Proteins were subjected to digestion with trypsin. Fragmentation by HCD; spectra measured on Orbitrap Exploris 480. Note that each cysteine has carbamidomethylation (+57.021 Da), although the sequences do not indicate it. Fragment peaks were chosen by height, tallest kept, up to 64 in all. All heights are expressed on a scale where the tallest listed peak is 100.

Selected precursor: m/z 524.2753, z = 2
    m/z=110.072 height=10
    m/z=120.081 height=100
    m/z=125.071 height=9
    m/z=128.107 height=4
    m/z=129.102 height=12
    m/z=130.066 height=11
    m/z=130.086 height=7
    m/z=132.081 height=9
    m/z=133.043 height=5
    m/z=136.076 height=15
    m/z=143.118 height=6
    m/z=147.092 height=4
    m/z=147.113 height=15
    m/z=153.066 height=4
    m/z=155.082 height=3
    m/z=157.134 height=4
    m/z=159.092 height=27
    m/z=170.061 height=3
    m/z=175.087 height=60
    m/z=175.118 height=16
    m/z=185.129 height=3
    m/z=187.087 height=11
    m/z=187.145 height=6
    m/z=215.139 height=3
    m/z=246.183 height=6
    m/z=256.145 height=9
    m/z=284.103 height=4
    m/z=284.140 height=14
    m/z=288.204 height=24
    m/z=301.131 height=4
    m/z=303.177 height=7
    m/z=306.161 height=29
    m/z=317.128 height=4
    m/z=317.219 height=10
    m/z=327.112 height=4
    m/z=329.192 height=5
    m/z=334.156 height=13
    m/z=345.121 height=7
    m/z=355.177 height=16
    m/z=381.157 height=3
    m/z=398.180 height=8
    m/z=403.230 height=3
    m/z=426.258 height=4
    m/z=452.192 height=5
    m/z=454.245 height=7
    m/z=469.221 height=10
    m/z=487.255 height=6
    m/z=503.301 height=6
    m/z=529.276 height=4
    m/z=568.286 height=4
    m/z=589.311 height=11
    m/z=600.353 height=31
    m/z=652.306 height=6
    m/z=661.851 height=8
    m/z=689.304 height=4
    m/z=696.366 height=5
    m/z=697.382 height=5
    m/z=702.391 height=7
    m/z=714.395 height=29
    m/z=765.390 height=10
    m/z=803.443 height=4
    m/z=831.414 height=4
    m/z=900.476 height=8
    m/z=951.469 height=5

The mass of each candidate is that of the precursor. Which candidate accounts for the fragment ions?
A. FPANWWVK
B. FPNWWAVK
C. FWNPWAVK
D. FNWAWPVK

Candidate C, FWNPWAVK. Matched b and y fragment ions: 3 for A, 5 for B, 8 for C and 4 for D.

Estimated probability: 99%
Peaks accounted for:
120.081 → Imm-F
129.102 → y1-18
130.086 → y1-17
147.113 → y1
159.092 → Imm-W
246.183 → y2
256.145 → int PW-28
284.140 → int PW
301.131 → int WN
306.161 → a2
317.219 → y3
334.156 → b2
355.177 → int PWA
454.245 → int PWAV
469.221 → int NPWA
503.301 → y4
600.353 → y5
714.395 → y6
900.476 → y7